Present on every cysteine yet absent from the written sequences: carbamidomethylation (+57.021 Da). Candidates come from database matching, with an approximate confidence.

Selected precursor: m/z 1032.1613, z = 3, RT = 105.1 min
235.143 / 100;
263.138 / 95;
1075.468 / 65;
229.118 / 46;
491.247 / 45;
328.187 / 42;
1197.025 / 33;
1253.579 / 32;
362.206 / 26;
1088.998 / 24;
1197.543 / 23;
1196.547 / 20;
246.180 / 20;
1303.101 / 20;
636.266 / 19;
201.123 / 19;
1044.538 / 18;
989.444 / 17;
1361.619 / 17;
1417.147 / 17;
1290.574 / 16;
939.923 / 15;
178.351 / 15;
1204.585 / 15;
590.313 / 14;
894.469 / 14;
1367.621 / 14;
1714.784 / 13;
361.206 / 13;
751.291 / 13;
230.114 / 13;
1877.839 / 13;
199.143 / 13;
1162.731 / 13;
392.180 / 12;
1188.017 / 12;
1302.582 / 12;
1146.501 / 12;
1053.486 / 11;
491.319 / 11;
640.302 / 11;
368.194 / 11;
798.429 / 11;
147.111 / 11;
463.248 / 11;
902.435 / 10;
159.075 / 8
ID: YVVEVLTDAQVYSEHASKPNIDCDDVK
Confidence: firm
Mods: only the fixed ones
Theoretical neutral mass: 3093.4601 Da
Precursor mass error: +0.6 ppm
Species: Arabidopsis thaliana
Fragment matches: {"147.111": "y1+", "159.075": "internal-AS", "199.143": "internal-VV", "201.123": "internal-VE-CO", "229.118": "internal-VE", "235.143": "a2+", "246.180": "y2+", "263.138": "b2+", "328.187": "internal-VVE", "361.206": "y3+", "362.206": "b3+", "491.247": "b4+", "590.313": "b5+", "636.266": "y5+", "751.291": "y6+", "1075.468": "y9+", "1188.017": "y21-NH3++", "1196.547": "y21++", "1290.574": "y11+", "1361.619": "y12+", "1367.621": "b24++", "1714.784": "y15+", "1877.839": "y16+"}

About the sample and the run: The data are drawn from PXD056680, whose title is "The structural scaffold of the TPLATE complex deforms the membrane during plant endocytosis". Species sampled: Arabidopsis thaliana. Proteins were digested with trypsin.